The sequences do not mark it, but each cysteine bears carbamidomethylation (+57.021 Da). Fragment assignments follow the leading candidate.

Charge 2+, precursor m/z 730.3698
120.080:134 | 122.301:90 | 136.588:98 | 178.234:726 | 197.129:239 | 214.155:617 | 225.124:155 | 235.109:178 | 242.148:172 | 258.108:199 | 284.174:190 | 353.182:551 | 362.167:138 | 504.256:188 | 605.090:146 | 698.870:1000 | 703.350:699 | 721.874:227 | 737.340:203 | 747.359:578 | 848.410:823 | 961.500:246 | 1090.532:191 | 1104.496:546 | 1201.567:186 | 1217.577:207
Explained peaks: 214.155 is a2, 225.124 is b2-NH3, 242.148 is b2, 258.108 is int QE, 284.174 is y2, 353.182 is b3-NH3, 504.256 is y4, 747.359 is y6, 848.410 is y7, 961.500 is y8, 1090.532 is y9, 1201.567 is y10-NH3
Call: QLQELTGWYGHK, 0.99
Modifications: none
Chemical formula: C67H98N18O19
Calculated mass: 1458.7256 Da
Precursor mass error: -0.4 ppm
Matched intensity: 47%
Bonds covered: 7 of 11
Observed mass: 1458.725 Da
Residues the ladder does not order: Q1-L2, G7-W8, Y9-G10, H11-K12

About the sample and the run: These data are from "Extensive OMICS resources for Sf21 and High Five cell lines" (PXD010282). Species in the dataset: Spodoptera frugiperda and Trichoplusia ni. Conditions of this sample: strain: High Five; material: cells; extract: tryptic peptides, high pH reversed-phase prefractionated; method: MaxQuant Andromeda peak list, HCD FTMS. Digest: trypsin. Charge deconvolution was applied to those fragments whose charge was readable.